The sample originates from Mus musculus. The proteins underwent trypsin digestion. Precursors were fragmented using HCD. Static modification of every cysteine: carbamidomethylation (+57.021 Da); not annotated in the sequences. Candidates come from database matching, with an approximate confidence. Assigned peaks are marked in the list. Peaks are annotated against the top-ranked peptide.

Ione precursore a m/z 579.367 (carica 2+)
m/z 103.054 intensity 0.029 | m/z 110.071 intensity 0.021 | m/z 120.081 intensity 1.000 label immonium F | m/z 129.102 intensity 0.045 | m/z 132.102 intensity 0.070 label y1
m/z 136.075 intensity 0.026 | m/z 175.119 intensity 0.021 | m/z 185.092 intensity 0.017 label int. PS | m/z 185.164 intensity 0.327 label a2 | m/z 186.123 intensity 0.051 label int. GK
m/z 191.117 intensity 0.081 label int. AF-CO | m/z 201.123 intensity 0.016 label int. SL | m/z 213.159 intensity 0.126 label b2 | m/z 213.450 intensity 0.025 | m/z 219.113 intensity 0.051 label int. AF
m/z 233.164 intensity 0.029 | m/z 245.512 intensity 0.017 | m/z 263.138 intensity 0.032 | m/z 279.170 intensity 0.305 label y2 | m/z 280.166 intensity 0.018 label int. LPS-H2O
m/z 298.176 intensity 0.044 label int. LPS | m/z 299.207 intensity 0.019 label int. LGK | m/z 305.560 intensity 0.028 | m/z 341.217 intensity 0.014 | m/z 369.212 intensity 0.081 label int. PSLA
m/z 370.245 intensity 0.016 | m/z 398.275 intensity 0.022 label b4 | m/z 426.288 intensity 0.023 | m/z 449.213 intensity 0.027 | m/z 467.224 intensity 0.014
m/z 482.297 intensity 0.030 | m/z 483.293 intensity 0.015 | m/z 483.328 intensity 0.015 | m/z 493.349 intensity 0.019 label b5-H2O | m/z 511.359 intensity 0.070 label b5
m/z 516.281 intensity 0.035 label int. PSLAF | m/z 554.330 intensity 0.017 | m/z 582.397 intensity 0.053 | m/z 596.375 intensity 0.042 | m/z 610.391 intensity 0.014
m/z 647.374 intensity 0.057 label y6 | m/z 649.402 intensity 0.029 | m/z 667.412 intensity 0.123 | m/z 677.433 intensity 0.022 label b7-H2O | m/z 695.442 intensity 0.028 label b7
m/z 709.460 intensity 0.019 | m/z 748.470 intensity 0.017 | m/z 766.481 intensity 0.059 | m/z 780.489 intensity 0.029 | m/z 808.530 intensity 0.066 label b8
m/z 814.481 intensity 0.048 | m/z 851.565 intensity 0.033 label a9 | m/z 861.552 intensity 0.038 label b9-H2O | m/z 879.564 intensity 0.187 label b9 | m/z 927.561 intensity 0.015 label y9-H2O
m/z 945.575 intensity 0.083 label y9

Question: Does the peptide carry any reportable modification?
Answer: None to report.

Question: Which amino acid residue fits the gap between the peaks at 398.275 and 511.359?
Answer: A residue mass of 113.084, that of leucine or isoleucine (L/I), matches the observed gap of 113.084.

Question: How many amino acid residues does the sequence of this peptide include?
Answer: A total of 11 residues.

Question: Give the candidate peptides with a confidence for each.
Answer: VLGKLPSLAFL
Estimated confidence: 0.99